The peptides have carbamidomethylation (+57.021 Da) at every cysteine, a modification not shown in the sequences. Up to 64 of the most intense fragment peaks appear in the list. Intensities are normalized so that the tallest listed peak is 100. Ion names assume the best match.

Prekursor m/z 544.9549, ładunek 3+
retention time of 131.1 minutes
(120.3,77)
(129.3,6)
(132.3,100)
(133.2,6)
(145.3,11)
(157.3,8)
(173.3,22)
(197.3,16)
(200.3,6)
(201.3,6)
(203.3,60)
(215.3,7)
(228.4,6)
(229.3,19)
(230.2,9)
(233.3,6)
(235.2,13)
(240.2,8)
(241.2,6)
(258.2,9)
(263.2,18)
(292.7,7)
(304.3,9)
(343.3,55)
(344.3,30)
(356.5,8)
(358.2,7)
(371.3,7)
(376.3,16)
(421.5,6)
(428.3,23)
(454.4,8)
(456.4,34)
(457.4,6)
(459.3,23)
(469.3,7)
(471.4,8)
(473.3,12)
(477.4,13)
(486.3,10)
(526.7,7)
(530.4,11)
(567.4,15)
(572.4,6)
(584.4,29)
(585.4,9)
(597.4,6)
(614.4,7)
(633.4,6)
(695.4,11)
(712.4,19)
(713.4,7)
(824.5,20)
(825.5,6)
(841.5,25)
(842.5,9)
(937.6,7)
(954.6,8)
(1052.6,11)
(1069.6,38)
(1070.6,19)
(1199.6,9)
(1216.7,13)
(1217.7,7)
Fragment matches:
132.3 y1 +L
203.3 y2 +A
304.3 y3 +T
229.3 b2 +LD
343.3 b3 +N
456.4 b4 +L
584.4 b5 +Q
712.4 b6 +Q
841.5 b7 +E
421.5 b7 2+
954.6 b8 +I
1069.6 b9 +D
1216.7 b10 +F
567.4 b5-NH3
695.4 b6-NH3
824.5 b7-NH3
937.6 b8-NH3
1052.6 b9-NH3
1199.6 b10-NH3
428.3 a4
120.3 F immonium
457.4 b4 13C
585.4 b5 13C
713.4 b6 13C
825.5 b7-NH3 13C
842.5 b7 13C
1070.6 b9 13C
1217.7 b10 13C
Top hit: LDNLQQEIDFLTAL - 99%
Chemical formula: C73H117N17O25; Error: +1.4 ppm; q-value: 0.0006; Taxon: Homo sapiens; Cleavage: one end was not made by the enzyme; Order not shown by the fragments: L1-D2

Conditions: Sample from Homo sapiens. Sample conditions: material: neuron-derived exosomes from blood plasma; clinical group: Parkinson disease; extract: L1CAM immunocapture, S-trap tryptic digest. The digest was prepared with trypsin. Fragmentation was carried out by HCD, with Orbitrap Fusion as the instrument. Fragments were measured at unit resolution, so match them within 0.5 m/z.